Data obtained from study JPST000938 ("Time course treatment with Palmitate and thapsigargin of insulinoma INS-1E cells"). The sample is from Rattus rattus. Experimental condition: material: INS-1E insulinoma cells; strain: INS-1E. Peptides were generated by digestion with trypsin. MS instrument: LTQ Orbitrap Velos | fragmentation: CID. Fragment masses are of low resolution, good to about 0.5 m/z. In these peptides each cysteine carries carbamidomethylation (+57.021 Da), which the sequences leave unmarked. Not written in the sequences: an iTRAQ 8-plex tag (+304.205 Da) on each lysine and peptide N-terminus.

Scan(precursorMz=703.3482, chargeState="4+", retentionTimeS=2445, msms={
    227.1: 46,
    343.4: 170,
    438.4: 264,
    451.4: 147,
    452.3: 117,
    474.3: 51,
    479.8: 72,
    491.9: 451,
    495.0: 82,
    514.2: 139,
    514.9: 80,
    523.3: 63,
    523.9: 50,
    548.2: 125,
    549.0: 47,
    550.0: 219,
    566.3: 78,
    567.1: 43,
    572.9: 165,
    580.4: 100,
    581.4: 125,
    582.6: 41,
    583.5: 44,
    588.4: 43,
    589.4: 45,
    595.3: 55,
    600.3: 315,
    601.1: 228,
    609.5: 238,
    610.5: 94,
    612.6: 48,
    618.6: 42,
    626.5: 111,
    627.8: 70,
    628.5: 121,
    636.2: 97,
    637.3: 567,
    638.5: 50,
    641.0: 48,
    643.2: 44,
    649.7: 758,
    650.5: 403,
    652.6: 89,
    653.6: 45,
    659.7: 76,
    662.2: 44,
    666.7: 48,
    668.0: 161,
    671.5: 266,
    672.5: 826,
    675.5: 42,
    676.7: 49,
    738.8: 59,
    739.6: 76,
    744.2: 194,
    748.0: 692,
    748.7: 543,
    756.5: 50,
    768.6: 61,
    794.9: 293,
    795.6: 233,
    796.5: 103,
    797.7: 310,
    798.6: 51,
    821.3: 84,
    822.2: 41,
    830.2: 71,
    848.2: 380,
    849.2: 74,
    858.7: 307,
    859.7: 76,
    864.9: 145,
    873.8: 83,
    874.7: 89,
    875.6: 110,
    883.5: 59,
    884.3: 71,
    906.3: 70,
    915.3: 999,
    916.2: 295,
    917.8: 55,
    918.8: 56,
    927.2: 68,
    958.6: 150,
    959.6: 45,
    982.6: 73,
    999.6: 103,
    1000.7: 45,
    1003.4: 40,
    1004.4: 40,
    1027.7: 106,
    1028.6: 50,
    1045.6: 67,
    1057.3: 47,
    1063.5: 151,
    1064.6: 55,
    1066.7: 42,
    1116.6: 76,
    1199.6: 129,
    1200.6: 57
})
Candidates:
1. M[+15.9949]EVDYSATVDQRLP[+15.9949]ECEK, moderate
Precursor neutral mass: 2809.364 Da
Peak labels:
y(1): 451.4
y(5)²⁺: 491.9
y(2): 580.4
b(2): 581.4
b(8)²⁺: 609.5
y(7)²⁺: 626.5
b(9)-H2O²⁺: 649.7
y(16)³⁺: 744.2
y(9)²⁺: 748.0
b(4): 795.6
b(4)+i: 796.5
y(10)²⁺: 797.7
y(11)²⁺: 848.2
b(12)²⁺: 858.7
y(12)²⁺: 883.5
b(13)²⁺: 915.3
b(5): 958.6
b(5)+i: 959.6
y(5): 982.6
y(14)-H2O²⁺: 999.6
b(6): 1045.6
b(7): 1116.6
b(8)-H2O: 1199.6
b(8)-H2O+i: 1200.6